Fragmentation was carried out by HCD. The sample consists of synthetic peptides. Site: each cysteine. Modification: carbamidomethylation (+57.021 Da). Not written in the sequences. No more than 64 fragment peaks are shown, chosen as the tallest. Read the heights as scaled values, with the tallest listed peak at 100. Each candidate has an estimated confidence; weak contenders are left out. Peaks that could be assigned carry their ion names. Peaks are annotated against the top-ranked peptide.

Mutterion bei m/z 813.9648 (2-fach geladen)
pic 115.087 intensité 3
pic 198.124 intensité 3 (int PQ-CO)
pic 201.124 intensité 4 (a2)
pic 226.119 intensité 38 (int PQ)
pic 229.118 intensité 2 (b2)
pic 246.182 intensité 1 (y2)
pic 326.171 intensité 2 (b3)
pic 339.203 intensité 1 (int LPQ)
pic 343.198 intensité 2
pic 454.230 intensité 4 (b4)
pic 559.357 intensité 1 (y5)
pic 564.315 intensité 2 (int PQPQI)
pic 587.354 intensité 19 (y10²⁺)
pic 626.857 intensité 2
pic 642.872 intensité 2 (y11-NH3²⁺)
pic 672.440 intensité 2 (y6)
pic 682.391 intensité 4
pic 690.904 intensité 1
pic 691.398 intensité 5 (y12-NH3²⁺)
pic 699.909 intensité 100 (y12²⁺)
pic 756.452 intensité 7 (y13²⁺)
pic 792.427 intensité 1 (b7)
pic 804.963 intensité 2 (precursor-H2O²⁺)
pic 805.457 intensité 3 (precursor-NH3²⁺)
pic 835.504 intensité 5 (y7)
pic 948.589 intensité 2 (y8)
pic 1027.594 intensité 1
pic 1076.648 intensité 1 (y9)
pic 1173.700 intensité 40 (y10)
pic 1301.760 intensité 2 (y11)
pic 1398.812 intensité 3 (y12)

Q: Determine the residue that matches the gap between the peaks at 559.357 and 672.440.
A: Taking the difference yields 113.083, in agreement with leucine or isoleucine (L/I), residue mass 113.084.

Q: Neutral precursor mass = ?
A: Using (m/z − 1.00728) × 2, the mass is 1625.915 Da.

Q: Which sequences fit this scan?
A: DLPQPQIYLNAKVK
Match probability: 99%
Alternative assignments: nothing close

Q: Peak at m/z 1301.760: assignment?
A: m/z 1301.760 is labelled y11, which refers to the last 11 residues (QPQIYLNAKVK), charge 1+.

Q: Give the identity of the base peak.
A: That's y12²⁺ at m/z 699.909, in other words the last 12 residues (PQPQIYLNAKVK), charge 2+.

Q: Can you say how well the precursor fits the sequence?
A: The calculated m/z equals 813.9643; accordingly, the error equals +0.6 ppm.

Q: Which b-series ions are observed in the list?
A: b2, b3, b4 and b7.